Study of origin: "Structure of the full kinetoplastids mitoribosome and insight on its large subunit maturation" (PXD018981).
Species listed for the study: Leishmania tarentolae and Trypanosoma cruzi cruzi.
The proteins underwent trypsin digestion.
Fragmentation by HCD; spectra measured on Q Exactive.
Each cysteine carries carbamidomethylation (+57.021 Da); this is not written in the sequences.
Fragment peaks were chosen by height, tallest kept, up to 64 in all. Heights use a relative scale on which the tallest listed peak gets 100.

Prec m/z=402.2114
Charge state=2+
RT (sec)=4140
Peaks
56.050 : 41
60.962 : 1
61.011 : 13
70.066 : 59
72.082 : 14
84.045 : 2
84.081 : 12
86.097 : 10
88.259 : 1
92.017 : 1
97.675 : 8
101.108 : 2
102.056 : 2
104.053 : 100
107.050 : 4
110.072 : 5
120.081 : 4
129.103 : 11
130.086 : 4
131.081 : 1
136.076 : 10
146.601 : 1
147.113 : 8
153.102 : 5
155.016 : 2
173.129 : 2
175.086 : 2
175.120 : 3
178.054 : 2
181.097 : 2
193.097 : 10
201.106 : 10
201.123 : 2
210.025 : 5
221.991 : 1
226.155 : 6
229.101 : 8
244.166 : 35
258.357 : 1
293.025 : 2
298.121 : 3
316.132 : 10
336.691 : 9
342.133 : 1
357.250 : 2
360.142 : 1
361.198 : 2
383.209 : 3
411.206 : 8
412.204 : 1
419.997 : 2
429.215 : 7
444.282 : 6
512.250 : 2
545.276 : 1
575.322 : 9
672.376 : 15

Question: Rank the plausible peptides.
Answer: MPMSLPK
Confidence: 0.99

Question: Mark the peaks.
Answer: 70.066 imm(P), 84.081 imm(K-17), 86.097 imm(L/I), 101.108 imm(K), 104.053 imm(M), 129.103 y1-18, 130.086 y1-17, 147.113 y1, 173.129 internal SL-28, 201.106 a2, 201.123 internal SL, 226.155 y2-18, 229.101 b2, 244.166 y2, 298.121 internal PMS-18, 316.132 internal PMS, 336.691 y6^2+, 342.133 b3-18, 357.250 y3, 360.142 b3, 429.215 internal PMSL, 444.282 y4, 575.322 y5, 672.376 y6